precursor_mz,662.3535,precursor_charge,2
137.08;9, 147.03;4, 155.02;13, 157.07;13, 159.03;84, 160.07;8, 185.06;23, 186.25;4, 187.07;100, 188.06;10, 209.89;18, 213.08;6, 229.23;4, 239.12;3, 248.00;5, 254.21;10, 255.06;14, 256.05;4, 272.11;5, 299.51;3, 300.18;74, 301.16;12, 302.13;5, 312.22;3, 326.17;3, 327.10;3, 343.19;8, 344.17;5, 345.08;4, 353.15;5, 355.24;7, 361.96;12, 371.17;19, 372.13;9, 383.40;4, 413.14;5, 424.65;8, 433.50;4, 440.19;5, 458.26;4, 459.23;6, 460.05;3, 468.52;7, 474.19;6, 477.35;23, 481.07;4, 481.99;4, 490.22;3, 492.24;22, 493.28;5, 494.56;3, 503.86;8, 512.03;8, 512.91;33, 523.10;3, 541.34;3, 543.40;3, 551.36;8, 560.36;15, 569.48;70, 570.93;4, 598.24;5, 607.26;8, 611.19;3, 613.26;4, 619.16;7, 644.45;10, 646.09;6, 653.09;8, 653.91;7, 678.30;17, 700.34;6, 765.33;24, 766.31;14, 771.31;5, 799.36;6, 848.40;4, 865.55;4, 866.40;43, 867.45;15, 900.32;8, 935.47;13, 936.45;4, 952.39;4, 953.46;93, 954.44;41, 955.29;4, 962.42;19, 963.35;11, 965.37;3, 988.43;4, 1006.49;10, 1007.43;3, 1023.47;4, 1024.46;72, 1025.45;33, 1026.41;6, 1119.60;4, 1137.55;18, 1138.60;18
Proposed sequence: SVLASTSADHTVK(+8)
Assignment confidence: very high
Modified residues: a heavy SILAC label on K13
Molecular formula: C49[13C]6H94N14[15N]2O21
Explained intensity: 70%
Bonds covered: 11 of 12
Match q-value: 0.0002
Protein's organism: Saccharomyces cerevisiae
Stretches of unproven order: S1-V2
Fragment assignments: 137.08: y1-H2O, 155.02: y1, 159.03: a2, 187.07: b2, 254.21: y2, 272.11: a3, 300.18: b3, 343.19: a4, 353.15: b4-H2O, 355.24: y3, 371.17: b4, 424.65: y8-H2O++, 440.19: b5-H2O, 458.26: b5, 477.35: y9++, 492.24: y4, 493.28: y4 13C, 503.86: y10-H2O++, 512.91: y10++, 541.34: b6-H2O, 560.36: y11-H2O++, 569.48: y11++, 607.26: y5, 678.30: y6, 765.33: y7, 766.31: y7 13C, 848.40: y8-H2O, 866.40: y8, 867.45: y8 13C, 935.47: y9-H2O, 953.46: y9, 954.44: y9 13C, 1006.49: y10-H2O, 1024.46: y10, 1025.45: y10 13C, 1119.60: y11-H2O, 1137.55: y11

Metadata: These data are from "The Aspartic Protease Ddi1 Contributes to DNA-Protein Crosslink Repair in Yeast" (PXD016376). The sample was taken from Saccharomyces cerevisiae. Sample details: material: chromatin fraction. The enzyme used for digestion was trypsin. MS2 spectra: HCD, acquired on Orbitrap Fusion. Fragment m/z values are accurate only to about 0.5.